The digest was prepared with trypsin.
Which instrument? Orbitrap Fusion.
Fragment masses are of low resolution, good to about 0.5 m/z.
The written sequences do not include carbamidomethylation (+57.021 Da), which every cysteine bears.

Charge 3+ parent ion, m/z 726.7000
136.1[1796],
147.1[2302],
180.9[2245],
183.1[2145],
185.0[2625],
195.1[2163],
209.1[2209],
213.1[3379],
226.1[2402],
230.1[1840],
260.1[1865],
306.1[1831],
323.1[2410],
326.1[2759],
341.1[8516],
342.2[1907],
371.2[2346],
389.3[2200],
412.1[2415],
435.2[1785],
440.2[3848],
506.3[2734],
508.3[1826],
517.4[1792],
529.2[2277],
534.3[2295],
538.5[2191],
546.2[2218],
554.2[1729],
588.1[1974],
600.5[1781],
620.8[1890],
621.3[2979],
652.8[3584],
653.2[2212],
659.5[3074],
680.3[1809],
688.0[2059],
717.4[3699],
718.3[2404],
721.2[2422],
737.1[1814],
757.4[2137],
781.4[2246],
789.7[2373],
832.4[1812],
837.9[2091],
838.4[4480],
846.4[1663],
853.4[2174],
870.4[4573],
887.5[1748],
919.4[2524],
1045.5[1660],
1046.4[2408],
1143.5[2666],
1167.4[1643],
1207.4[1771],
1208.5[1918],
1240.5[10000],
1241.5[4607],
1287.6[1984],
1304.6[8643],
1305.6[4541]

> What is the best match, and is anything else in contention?
DPQVLIAHPGM[+15.9949]GNDSLEQLK (very strong, 99%)

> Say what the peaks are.
y1: 147.1
a2: 185.0
b2-H2O or y3(2+): 195.1
b2: 213.1
y2: 260.1
b3-H2O: 323.1
b3: 341.1
y3-NH3: 371.2
b4: 440.2
y4: 517.4
b11(2+): 588.1
y12(2+): 652.8
y6: 717.4
y7: 832.4
y16(2+): 870.4
y17(2+): 919.4
y11: 1207.4
y12-NH3: 1287.6
y12: 1304.6
y12 13C: 1305.6

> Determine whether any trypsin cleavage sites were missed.
None present.

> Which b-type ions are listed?
b2, b3, b4 and b11.